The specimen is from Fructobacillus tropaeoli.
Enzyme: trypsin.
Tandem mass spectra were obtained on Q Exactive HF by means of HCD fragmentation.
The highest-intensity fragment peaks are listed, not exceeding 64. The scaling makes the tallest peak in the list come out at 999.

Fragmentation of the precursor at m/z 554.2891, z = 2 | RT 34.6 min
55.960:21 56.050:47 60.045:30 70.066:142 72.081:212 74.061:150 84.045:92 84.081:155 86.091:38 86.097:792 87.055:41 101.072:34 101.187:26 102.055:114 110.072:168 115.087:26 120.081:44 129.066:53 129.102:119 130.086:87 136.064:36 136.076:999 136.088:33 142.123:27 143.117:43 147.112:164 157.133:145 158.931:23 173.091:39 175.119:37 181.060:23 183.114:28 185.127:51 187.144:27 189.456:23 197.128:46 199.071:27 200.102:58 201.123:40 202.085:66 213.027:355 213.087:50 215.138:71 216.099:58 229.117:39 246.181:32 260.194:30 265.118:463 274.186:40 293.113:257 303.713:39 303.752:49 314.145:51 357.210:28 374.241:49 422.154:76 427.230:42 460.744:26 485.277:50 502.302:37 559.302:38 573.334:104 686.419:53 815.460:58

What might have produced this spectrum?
{"YEELAQNIK": "99%"}

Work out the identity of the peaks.
84.045 -> Imm-E-H2O; 84.081 -> Imm-K-NH3; 86.097 -> Imm-L/I; 87.055 -> Imm-N; 101.072 -> Imm-Q; 102.055 -> Imm-E; 129.102 -> y1-H2O; 130.086 -> y1-NH3; 136.076 -> Imm-Y; 147.112 -> y1; 157.133 -> int. LA-CO; 185.127 -> int. LA; 200.102 -> int. AQ; 260.194 -> y2; 265.118 -> a2; 293.113 -> b2; 314.145 -> int. AQN; 357.210 -> y3-NH3; 374.241 -> y3; 422.154 -> b3; 427.230 -> int. LAQN; 485.277 -> y4-NH3; 502.302 -> y4; 573.334 -> y5; 686.419 -> y6; 815.460 -> y7

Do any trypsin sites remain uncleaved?
Zero.

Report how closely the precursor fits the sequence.
The calculated m/z comes out at 554.2877, for an error of +2.6 ppm.

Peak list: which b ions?
b2 and b3.